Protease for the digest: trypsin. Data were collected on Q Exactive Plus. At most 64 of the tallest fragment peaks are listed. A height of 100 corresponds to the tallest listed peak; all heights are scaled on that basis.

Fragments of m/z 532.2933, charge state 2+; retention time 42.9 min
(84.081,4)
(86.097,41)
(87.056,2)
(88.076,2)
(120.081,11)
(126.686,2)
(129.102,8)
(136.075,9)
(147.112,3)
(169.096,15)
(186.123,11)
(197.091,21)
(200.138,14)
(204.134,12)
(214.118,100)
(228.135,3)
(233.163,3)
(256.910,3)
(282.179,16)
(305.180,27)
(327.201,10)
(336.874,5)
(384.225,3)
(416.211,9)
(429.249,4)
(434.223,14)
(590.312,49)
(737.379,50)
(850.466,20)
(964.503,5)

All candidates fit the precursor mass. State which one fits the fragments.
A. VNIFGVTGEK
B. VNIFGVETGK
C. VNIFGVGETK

B, VNIFGVETGK.

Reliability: near certain, 99%
Assigned peaks:
K-NH3 immonium 84.08
L/I immonium 86.10
N immonium 87.06
F immonium 120.08
y1-H2O 129.10
y1 147.11
a2 186.12
b2-NH3 197.09
internal-NI-CO 200.14
y2 204.13
b2 214.12
internal-NI 228.14
y3 305.18
b3 327.20
y4-H2O 416.21
y4 434.22
y6 590.31
y7 737.38
y8 850.47
y9 964.50